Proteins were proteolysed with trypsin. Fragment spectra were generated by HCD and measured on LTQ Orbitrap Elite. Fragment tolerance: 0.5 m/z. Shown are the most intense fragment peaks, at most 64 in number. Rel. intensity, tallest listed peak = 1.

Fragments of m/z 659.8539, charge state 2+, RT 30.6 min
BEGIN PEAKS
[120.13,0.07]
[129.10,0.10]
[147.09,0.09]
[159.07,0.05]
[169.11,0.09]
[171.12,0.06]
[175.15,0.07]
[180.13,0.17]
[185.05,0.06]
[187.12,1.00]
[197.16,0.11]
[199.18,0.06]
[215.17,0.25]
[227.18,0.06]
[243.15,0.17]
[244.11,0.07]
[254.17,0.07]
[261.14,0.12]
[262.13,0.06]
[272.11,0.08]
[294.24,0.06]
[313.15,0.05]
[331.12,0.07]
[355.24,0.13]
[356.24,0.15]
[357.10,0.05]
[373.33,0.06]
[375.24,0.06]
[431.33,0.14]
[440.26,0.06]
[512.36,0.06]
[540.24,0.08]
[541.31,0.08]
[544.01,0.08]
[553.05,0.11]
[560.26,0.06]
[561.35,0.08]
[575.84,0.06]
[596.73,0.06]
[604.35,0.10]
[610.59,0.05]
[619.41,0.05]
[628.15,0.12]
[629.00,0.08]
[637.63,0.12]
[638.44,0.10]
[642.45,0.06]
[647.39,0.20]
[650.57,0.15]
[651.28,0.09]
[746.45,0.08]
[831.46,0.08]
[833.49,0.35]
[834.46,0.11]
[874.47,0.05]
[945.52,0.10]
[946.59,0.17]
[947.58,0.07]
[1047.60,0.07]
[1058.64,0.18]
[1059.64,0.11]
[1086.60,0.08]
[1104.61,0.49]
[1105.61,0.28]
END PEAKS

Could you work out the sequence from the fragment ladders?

For precursor m/z 659.8539 and charge 2+: neutral mass 1317.693 Da.

y ions read from the C-terminal end; the starting point is water plus a proton (19.018):
y1 147.09: +128.07 = K/Q
y2 294.24: +147.15 = F
y3 431.33: +137.09 = H
y4 560.26: +128.93 = E
y5 647.39: +87.13 = S
y6 746.45: +99.06 = V
y7 833.49: +87.04 = S
y8 946.59: +113.10 = L/I
y9 1047.60: +101.01 = T
y10 1104.61: +57.01 = G
The gap from the last y ion to the whole peptide (MH+) is 214.09, which corresponds to possibly D + V, or L/I + T

b series, read from the N-terminus, starting from a proton (1.007):
b2 215.17: +214.16 = possibly D + V, or L/I + T
b3 272.11: +56.94 = G
b4 373.33: +101.22 = T

Putting the steps together: [214.16]GTLSVSEHF(K/Q). This is not a full sequence. L = Leu or Ile.

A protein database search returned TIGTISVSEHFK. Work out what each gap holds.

214.16: TI, 214.132 by calculation
Peptide mass: 1317.693 Da (calculated).

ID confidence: 99%
Interpreted peaks: 120.13 imm. F | 129.10 y1-H2O | 147.09 y1 | 187.12 a2 | 197.16 b2-H2O | 215.17 b2 | 254.17 b3-H2O | 272.11 b3 | 294.24 y2 | 355.24 b4-H2O | 356.24 b4-NH3 | 373.33 b4 | 431.33 y3 | 553.05 y10++ | 560.26 y4 | 647.39 y5 | 746.45 y6 | 833.49 y7 | 834.46 y7 isotope | 946.59 y8 | 947.58 y8 isotope | 1047.60 y9 | 1086.60 y10-H2O | 1104.61 y10 | 1105.61 y10 isotope